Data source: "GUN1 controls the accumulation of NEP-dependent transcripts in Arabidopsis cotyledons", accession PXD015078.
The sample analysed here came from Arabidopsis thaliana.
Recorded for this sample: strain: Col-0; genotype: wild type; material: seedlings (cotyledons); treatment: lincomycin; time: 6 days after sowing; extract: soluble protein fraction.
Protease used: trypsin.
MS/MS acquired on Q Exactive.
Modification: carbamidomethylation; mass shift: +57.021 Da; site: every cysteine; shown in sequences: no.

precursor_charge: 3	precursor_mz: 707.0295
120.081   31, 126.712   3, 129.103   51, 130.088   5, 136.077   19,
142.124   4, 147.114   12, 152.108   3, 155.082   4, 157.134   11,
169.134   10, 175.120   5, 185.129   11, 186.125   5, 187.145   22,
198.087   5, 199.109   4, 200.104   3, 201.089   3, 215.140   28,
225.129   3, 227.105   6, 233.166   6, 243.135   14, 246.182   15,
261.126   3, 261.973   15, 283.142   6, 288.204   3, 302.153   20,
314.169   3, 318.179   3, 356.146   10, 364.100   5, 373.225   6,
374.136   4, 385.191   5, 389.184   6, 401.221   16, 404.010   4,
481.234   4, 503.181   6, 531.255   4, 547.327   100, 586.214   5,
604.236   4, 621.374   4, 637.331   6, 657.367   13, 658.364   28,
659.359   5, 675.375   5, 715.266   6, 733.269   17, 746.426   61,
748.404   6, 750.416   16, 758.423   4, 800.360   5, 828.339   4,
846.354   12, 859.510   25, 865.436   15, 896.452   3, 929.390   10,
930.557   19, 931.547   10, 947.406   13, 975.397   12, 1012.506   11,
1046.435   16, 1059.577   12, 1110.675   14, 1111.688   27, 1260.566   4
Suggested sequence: LTPEEM[Oxidation]TELEAIAQPGFVK [99%]
Mods: oxidation on M6
Formula: C94H151N21O32S
Mass error: +5.3 ppm
Cleavages seen: 10 of 18
Neutral mass: 2118.067 Da
Stretches of unproven order: L1-T2, P3-E8, P15-F17
Assignments: [(547.327, "y5"), (746.426, "y7"), (129.103, "y1-H2O"), (120.081, "imm(F)"), (215.140, "b2"), (658.364, "y6-NH3"), (859.510, "y8"), (187.145, "a2"), (302.153, "internal PGF"), (930.557, "y9"), (733.269, "internal PEEM[Oxidation]TE"), (401.221, "internal PGFV"), (246.182, "y2"), (243.135, "internal EL"), (947.406, "b8"), (147.114, "y1"), (1059.577, "y10"), (185.129, "internal AI"), (157.134, "internal AI-CO"), (929.390, "b8-H2O"), (356.146, "internal PEE"), (503.181, "internal PEEM[Oxidation]"), (283.142, "internal QPG"), (227.105, "internal PE"), (130.088, "y1-NH3"), (800.360, "b7-H2O"), (675.375, "y6"), (155.082, "internal PG"), (1260.566, "b11"), (199.109, "internal TP"), (201.089, "internal EA"), (200.104, "internal AQ")]